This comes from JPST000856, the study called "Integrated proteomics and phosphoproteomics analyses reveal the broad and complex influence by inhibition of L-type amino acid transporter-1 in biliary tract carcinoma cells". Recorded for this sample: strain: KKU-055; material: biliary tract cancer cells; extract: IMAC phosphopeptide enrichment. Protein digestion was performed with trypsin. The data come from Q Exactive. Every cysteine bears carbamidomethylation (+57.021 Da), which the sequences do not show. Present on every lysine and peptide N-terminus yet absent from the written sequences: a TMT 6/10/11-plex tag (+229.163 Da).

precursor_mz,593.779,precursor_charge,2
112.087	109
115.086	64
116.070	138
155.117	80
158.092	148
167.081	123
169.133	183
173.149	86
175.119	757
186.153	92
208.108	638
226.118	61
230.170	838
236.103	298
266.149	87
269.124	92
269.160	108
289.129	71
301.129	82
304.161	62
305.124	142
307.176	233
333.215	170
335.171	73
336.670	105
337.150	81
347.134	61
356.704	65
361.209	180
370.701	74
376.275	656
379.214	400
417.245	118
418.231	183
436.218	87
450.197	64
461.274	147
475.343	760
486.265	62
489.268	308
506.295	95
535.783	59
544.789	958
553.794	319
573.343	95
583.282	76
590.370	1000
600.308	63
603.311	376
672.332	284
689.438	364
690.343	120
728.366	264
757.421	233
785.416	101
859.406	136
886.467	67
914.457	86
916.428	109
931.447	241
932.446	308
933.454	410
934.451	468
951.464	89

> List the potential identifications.
MGANS[Phospho]LER
Est. probability: 99%

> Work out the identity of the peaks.
112.087: imm R-NH3
158.092: y1-NH3
175.119: y1
230.170: cleaved tag
304.161: y2
333.215: a1
361.209: b1
417.245: y3
418.231: b2
461.274: a3
486.265: y4-H3PO4
489.268: b3
544.789: parent-H3PO4(2+)
600.308: y5-H3PO4
603.311: b4
672.332: b5-H3PO4
728.366: y7-H3PO4
785.416: b6-H3PO4
914.457: b7-H3PO4

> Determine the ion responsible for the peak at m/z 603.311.
The m/z 603.311 peak is b4, meaning the first 4 residues (MGAN), charge 1+.

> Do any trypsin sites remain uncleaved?
It has none.